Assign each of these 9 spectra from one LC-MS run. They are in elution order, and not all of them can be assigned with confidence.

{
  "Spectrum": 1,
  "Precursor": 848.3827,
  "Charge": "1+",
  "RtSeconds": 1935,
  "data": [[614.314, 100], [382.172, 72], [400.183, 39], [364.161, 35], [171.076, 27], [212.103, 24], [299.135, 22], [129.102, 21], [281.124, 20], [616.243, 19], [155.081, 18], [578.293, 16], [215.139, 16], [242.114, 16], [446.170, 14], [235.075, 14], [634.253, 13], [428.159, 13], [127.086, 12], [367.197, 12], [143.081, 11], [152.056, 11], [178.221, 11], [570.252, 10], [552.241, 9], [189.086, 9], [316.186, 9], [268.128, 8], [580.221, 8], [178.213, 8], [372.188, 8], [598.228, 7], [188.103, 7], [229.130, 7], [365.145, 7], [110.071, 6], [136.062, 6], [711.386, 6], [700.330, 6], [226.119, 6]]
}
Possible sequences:
* SM[Oxidation]PGGSTPV: 0.95
Chemical formula: C34H57N9O14S
Theoretical neutral mass: 847.3746 Da
Share of listed intensity explained: 59%
Bond coverage: 4 of 8
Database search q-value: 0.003
Identified fragments: b2-CH4SO 171.076; PGG internal 212.103; y2 215.139; b2 235.075; b3-CH4SO 268.128; PGGS internal 299.135; y3 316.186; b5-CH4SO 382.172; PGGST internal 400.183; b5-H2O 428.159; b5 446.170; b7-CH4SO 570.252; y7 614.314; b7-H2O 616.243; b7 634.253

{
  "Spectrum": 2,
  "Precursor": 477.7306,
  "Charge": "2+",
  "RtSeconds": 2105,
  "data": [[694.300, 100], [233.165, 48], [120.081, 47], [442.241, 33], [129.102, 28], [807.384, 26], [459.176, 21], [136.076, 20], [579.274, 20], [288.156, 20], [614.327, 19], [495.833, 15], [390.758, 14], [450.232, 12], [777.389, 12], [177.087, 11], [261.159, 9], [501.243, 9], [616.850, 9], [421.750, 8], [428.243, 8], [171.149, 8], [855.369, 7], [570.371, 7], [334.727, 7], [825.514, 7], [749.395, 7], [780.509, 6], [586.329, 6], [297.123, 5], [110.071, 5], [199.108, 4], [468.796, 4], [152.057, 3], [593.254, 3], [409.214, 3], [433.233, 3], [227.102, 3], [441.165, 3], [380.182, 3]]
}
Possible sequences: no confident match

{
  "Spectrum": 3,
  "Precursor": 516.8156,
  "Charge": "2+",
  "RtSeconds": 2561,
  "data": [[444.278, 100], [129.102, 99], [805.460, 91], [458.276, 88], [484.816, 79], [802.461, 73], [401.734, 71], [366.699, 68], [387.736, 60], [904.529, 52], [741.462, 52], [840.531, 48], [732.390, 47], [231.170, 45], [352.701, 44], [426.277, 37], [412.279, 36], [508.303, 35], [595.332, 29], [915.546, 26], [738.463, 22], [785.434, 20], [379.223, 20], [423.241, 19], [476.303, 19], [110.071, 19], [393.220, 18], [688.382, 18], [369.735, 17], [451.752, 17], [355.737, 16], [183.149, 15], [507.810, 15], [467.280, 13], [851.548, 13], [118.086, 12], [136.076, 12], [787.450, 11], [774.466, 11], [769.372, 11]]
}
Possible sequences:
* KVTRM[Oxidation]GLLV: 0.85
Chemical formula: C45H85N13O12S
Theoretical neutral mass: 1031.6161 Da
Share of listed intensity explained: 52%
Bond coverage: 4 of 8
Identified fragments: y1 118.086; y2 231.170; b7-NH3 2+ 393.220; b7 2+ 401.734; b8 2+ 458.276; prec-CH4SO 2+ 484.816; prec-H2O 2+ 507.810; prec-NH3 2+ 508.303; b7-CH4SO 738.463; y7-CH4SO 741.462; a7 774.466; b7-NH3 785.434; y7-H2O 787.450; b7 802.461; y7 805.460; y8-CH4SO 840.531; b8-CH4SO 851.548; y8 904.529; b8 915.546

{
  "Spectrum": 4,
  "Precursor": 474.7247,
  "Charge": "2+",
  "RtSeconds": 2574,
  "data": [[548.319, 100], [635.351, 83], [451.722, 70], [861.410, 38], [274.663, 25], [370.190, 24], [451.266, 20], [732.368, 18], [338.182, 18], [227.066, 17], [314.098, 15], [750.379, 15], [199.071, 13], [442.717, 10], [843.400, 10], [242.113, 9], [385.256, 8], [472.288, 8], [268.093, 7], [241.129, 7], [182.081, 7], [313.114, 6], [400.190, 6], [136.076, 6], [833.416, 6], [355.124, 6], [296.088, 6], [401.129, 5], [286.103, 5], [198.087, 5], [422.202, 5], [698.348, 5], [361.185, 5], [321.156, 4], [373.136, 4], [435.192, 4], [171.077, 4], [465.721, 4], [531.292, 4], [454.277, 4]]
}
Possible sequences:
* [Gln->pyro-Glu]-QSSDLPRY: 0.70
* [Gln->pyro-Glu]-QSSDPLRY: 0.15
Identified fragments, assuming the first: immonium Y 136.076; a2 171.077; y1 182.081; b2 199.071; b3-H2O 268.093; y4 2+ 274.663; b3 286.103; y2-NH3 321.156; y2 338.182; a4 373.136; b4 401.129; prec-H2O 2+ 465.721; y4-NH3 531.292; y4 548.319; y6-H2O 732.368; y6 750.379

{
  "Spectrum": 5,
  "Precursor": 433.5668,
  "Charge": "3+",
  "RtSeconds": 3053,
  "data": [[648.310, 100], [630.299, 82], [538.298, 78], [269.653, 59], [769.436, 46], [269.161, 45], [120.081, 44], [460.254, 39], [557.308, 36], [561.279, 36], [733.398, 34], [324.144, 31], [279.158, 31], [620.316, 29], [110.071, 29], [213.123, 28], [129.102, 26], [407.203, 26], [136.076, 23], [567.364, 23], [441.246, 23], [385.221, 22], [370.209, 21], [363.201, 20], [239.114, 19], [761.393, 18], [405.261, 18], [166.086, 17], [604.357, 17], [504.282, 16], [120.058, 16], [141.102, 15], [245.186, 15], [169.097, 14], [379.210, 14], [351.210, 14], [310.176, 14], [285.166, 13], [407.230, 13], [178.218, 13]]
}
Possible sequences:
* RQFESLPATHI: 0.99
Chemical formula: C58H91N17O17
Theoretical neutral mass: 1297.6779 Da
Share of listed intensity explained: 58%
Bond coverage: 7 of 10
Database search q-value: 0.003
Identified fragments: immonium H 110.071; immonium F 120.081; PA-CO internal 141.102; PA internal 169.097; TH internal 239.114; y2 269.161; y5 2+ 269.653; b2 285.166; y3 370.209; PATH internal 407.203; y4 441.246; y5 538.298; b4 561.279; a5 620.316; b5-H2O 630.299; b5 648.310; a6 733.398; b6 761.393

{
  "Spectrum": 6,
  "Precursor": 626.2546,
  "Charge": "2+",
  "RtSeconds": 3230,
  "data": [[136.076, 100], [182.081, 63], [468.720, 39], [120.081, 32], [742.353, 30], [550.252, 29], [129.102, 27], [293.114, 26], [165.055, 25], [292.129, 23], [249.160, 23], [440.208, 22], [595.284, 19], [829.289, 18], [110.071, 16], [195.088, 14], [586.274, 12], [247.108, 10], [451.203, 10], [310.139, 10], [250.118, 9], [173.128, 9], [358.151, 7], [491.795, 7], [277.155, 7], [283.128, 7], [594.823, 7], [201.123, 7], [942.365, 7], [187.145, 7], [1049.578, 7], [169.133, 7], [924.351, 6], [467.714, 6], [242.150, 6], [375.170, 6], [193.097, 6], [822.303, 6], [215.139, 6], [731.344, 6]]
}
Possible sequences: unassigned

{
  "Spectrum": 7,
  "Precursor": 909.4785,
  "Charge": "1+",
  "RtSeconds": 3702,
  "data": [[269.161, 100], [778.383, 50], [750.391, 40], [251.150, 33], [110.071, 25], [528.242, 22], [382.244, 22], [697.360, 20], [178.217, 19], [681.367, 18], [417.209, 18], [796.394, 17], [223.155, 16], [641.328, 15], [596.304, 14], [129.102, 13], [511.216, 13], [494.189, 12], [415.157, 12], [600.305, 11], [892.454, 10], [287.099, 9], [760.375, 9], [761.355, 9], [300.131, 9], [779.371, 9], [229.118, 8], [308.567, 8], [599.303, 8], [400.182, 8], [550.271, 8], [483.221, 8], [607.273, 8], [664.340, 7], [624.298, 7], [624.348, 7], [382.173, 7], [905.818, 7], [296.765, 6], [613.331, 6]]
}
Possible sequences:
* LDGNQLHI: 0.99
Chemical formula: C39H64N12O13
Theoretical neutral mass: 908.4716 Da
Share of listed intensity explained: 73%
Bond coverage: 7 of 7
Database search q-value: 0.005
Identified fragments: immonium H 110.071; b2 229.118; y2-H2O 251.150; y2 269.161; DGN internal 287.099; GNQ internal 300.131; b4-H2O 382.173; y3 382.244; b4 400.182; DGNQ internal 415.157; b5-NH3 511.216; b5 528.242; a6 613.331; b6-NH3 624.298; y5 624.348; b6 641.328; y6-NH3 664.340; y6 681.367; a7 750.391; b7-H2O 760.375; b7-NH3 761.355; b7 778.383; y7-NH3 779.371; y7 796.394; prec-NH3 892.454

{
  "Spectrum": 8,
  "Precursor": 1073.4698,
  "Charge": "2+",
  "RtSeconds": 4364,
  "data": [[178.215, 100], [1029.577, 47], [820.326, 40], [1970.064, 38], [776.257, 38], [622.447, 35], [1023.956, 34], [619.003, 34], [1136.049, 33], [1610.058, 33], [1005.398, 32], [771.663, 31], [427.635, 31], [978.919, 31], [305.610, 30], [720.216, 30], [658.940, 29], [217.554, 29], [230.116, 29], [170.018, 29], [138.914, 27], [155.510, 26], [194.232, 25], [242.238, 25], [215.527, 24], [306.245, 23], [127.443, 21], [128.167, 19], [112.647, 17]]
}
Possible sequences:
* [Gln->pyro-Glu]-QHDEAQQNAFYQVLNM[Oxidation]PN: 0.60
Identified fragments: y2 230.116; b7 820.326; b9 1005.398

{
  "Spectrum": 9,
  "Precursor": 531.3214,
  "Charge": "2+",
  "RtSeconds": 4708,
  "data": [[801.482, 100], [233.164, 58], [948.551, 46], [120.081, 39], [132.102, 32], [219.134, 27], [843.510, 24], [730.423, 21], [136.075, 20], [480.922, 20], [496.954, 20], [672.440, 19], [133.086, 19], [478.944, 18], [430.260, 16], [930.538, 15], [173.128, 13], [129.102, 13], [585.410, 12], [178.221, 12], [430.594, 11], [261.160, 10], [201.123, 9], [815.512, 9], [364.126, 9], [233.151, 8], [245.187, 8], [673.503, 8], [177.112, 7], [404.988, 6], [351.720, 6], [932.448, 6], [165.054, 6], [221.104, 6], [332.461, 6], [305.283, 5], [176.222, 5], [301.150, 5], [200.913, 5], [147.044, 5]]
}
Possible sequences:
* LFEARIISL: 0.95
Chemical formula: C50H84N12O13
Theoretical neutral mass: 1060.6281 Da
Share of listed intensity explained: 60%
Bond coverage: 6 of 8
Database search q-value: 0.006
Identified fragments: immonium F 120.081; y1 132.102; y2-H2O 201.123; y2 219.134; a2 233.164; b2 261.160; y6 672.440; b6 730.423; y7 801.482; a7 815.512; b7 843.510; b8 930.538; y8 948.551

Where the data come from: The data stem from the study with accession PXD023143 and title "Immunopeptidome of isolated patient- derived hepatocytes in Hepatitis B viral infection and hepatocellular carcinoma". organism=Homo sapiens. The sample: extract: HLA-I bound peptides (immunoprecipitation). Enzyme field: none; sample not digested. Acquisition: HCD on Orbitrap Fusion Lumos.